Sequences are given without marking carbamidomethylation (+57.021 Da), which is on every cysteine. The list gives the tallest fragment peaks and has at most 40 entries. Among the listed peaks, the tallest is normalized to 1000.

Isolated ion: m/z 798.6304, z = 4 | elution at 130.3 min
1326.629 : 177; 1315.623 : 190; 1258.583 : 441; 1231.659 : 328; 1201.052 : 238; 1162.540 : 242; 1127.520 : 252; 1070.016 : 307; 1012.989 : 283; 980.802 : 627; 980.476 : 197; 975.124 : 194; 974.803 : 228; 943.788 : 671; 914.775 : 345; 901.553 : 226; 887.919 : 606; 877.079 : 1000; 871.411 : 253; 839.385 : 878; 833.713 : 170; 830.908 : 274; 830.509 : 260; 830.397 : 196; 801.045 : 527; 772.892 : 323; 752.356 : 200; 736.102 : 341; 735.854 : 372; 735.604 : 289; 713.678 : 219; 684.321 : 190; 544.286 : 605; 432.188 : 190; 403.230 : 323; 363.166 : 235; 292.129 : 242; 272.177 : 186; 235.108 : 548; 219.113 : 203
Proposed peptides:
1) AYQSLIDFDNHLDDITQDWLNRDIDR, probability 0.99
Chemical formula: C139H207N39O48
Calculated mass: 3190.4956 Da
Mass error: -1.0 ppm
Backbone bonds with an ion: 13 of 25
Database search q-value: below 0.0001
Species: Nematostella vectensis
Order taken from the database: A1-Y2, H11-L12, I15-D18, W19-D23, I24-R26
Fragment ions:
1326.629 : 177 unknown; 1315.623 : 190 unknown; 1258.583 : 441 y20²⁺; 1231.659 : 328 unknown; 1201.052 : 238 y19²⁺; 1162.540 : 242 unknown; 1127.520 : 252 y18²⁺; 1070.016 : 307 y17²⁺; 1012.989 : 283 y16²⁺; 980.802 : 627 unknown; 980.476 : 197 unknown; 975.124 : 194 unknown; 974.803 : 228 unknown; 943.788 : 671 y23³⁺; 914.775 : 345 y22³⁺; 901.553 : 226 unknown; 887.919 : 606 y14²⁺; 877.079 : 1000 y21³⁺; 871.411 : 253 unknown; 839.385 : 878 y20³⁺; 833.713 : 170 unknown; 830.908 : 274 unknown; 830.509 : 260 unknown; 830.397 : 196 unknown; 801.045 : 527 y19³⁺; 772.892 : 323 y12²⁺; 752.356 : 200 unknown; 736.102 : 341 unknown; 735.854 : 372 unknown; 735.604 : 289 unknown; 713.678 : 219 y17³⁺; 684.321 : 190 unknown; 544.286 : 605 y8²⁺; 432.188 : 190 b4-H2O; 403.230 : 323 y3; 363.166 : 235 b3; 292.129 : 242 YQ internal; 272.177 : 186 unknown; 235.108 : 548 b2; 219.113 : 203 unknown

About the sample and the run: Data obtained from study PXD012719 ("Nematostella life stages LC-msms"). Sample organism: Nematostella vectensis. The protease used was trypsin. Run on Q Exactive, fragmented with HCD.